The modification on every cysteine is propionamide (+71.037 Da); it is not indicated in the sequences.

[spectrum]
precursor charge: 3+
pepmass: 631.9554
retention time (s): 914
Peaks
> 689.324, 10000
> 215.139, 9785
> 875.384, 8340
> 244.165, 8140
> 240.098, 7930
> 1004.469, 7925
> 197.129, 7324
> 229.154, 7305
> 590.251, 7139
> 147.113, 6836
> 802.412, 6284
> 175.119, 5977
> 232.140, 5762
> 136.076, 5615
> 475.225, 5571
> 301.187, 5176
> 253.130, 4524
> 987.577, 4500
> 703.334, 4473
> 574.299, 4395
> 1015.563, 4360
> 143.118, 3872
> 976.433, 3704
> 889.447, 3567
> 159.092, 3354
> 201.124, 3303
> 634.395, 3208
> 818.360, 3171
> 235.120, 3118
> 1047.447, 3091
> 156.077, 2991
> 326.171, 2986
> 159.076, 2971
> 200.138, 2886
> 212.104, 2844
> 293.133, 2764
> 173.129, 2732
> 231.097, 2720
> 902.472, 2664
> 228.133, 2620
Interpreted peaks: y1 = 175.119 | a2 = 215.139 | y2 = 232.140 | b3-H2O = 326.171 | y4 = 475.225 | y5 = 590.251 | y6 = 703.334 | y7 = 818.360 | y8 = 875.384 | y9 = 976.433
Possible identities:
* EITENLM[Oxidation]ATGDLDQDGR, 99%
Mods: oxidation on M7
Molecular formula: C75H124N22O33S
Theoretical neutral mass: 1892.8422 Da
Precursor mass error: +1.2 ppm
Matched intensity: 29%
Protein: Plastin-2 (LCP1, P13796)
Location: 52-68
Protein's organism: Homo sapiens
Neutral mass: 1892.844 Da
Order taken from the database: E1-A8, Q14-D15

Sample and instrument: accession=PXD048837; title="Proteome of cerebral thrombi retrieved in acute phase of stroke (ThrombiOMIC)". Material from Homo sapiens was analysed. Proteomic profiling of cerebral thrombi retrieved by mechanical thrombectomy from acute ischemic stroke patients with large vessel occlusion, aimed at finding biomarkers of clinical outcome and understanding stroke physiopathology. Thrombus lysates were separated into gel portions (130-40 kDa and 40-15 kDa) and analysed by label-free LC-MS/MS; these runs are the 130-40 kDa portion of six thrombi. Recorded for this sample: material: cerebral thrombus; clinical group: acute ischemic stroke with large vessel occlusion; treatment: mechanical thrombectomy; extract: gel portion 130-40 kDa, in-gel tryptic digest. For digestion, trypsin was used. Note that the data were acquired on Q Exactive with HCD fragmentation.